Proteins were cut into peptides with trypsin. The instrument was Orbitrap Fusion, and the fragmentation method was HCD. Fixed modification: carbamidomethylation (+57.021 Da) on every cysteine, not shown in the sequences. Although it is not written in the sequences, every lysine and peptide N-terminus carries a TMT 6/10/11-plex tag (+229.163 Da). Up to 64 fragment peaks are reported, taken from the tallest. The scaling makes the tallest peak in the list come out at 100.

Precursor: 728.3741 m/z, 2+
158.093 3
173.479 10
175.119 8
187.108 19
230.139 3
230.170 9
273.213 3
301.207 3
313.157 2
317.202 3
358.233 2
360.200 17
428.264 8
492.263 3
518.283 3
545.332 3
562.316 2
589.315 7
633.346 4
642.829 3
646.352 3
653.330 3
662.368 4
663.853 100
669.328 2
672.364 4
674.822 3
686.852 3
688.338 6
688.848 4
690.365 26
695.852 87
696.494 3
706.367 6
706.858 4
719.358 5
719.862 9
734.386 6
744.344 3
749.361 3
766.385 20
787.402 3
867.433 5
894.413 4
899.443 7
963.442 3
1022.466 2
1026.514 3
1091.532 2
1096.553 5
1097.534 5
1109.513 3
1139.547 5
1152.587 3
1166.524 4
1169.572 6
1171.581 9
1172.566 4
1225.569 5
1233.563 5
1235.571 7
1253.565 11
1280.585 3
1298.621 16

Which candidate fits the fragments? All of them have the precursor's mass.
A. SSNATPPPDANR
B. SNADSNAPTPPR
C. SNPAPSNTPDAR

A: SSNATPPPDANR. Matches (b and y ions) = 11 for A, 3 for B and 3 for C.

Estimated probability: 99%
Fragment assignments: {"158.093": "y1-NH3", "175.119": "y1", "230.170": "whole tag", "317.202": "b1", "360.200": "y3", "518.283": "b3", "589.315": "b4", "662.368": "a5", "669.328": "y6", "690.365": "b5", "719.358": "precursor-H2O++", "719.862": "precursor-NH3++", "749.361": "y7-NH3", "766.385": "y7", "867.433": "y8", "1096.553": "b9", "1139.547": "y11"}